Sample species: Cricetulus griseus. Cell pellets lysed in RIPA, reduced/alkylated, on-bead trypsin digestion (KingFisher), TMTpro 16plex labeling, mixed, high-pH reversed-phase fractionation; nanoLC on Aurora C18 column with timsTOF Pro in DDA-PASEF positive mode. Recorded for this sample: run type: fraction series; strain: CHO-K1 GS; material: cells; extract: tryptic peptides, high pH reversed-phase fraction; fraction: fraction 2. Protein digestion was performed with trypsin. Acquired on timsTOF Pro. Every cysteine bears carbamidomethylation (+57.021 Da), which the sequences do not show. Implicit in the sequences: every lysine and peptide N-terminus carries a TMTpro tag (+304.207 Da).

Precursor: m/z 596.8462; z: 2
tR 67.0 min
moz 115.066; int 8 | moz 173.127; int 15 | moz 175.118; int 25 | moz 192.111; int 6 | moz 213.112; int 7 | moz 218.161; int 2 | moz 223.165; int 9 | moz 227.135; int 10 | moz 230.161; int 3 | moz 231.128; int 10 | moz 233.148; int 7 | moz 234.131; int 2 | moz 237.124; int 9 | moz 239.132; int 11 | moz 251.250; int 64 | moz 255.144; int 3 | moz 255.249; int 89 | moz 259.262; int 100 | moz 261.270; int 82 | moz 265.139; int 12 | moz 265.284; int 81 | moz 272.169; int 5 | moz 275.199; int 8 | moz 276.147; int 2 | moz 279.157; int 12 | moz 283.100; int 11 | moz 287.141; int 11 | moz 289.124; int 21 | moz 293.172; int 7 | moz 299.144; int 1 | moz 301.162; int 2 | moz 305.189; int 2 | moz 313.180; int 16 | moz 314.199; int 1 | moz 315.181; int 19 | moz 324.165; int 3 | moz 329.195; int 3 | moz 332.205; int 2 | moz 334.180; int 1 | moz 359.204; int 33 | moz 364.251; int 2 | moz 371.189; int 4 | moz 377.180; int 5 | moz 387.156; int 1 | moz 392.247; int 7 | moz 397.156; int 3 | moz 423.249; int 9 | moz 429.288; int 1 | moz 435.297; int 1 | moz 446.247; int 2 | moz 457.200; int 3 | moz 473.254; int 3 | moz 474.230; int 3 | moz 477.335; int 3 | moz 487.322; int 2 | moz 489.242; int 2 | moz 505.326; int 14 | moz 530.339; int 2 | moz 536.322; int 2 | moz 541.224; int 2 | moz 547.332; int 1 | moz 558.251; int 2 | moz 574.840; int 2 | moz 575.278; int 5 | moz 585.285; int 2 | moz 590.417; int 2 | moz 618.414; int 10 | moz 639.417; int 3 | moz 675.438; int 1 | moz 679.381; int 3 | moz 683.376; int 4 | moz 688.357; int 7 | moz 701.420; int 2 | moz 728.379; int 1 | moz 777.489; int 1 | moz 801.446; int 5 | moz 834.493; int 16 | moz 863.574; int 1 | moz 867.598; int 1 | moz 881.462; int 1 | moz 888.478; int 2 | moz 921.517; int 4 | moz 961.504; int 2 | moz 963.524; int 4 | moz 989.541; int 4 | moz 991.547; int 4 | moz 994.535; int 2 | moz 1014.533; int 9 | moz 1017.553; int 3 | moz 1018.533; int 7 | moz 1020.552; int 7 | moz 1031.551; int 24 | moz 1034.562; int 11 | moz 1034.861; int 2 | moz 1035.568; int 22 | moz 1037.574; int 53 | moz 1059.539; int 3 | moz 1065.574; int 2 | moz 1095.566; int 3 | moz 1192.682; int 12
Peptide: SIITDSPR (high)
Molecular formula: C45[13C]7H90N12[15N]2O17
Monoisotopic mass: 1191.6784 Da
Precursor mass error: -0.5 ppm
Matched intensity: 16%
Bond coverage: 7 of 7
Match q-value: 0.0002
Observed mass: 1191.678 Da
Residues the ladder does not order: none
Peak assignments: 359.20: y3, 175.12: y1, 834.49: b5, 505.33: b2, 1192.68: precursor, 618.41: b3, 392.25: b1, 688.36: y6, 272.17: y2, 575.28: y5, 801.45: y7, 921.52: b6, 474.23: y4, 255.14: y2-NH3, 457.20: y4-NH3, 477.34: a2, 487.32: b2-H2O, 364.25: a1, 558.25: y5-NH3, 590.42: a3